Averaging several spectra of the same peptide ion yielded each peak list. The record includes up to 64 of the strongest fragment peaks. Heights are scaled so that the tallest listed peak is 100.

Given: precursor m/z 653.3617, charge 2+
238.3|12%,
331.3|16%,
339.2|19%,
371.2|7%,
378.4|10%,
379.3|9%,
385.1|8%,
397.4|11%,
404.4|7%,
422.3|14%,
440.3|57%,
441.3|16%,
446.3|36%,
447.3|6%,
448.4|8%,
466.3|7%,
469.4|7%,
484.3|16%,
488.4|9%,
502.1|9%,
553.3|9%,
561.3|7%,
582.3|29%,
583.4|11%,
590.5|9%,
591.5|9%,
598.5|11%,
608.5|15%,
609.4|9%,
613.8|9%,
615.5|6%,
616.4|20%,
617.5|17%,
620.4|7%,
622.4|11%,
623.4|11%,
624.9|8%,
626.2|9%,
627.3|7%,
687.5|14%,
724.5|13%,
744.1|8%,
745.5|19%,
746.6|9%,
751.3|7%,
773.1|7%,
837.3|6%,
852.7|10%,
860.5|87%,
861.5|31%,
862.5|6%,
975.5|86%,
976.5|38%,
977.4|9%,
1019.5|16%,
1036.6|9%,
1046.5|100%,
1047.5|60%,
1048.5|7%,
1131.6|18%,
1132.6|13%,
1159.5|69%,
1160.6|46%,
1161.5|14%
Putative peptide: IRQALYDDAIK [99%]
Share of listed intensity explained: 60%
Backbone bonds with an ion: 8 of 10
Source protein: Pyruvate carboxylase (pyr1, Q9UUE1)
Location: 285-295
Residues whose order the peaks leave open: I1-R2, Q3-A4
Annotated peaks: [(1046.5, "b9"), (860.5, "b7"), (975.5, "b8"), (1159.5, "b10"), (1047.5, "b9 isotope"), (1160.6, "b10 isotope"), (976.5, "b8 isotope"), (446.3, "y4"), (861.5, "b7 isotope"), (582.3, "b5"), (745.5, "b6"), (1131.6, "a10"), (331.3, "y3"), (1019.5, "y9-NH3"), (724.5, "y6"), (583.4, "b5 isotope"), (488.4, "b8++"), (746.6, "b6 isotope"), (1036.6, "y9"), (561.3, "y5"), (469.4, "b4"), (447.3, "y4 isotope")]

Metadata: Organism: Schizosaccharomyces pombe. These are CID spectra. Expect fragment mass errors of up to 0.5 m/z.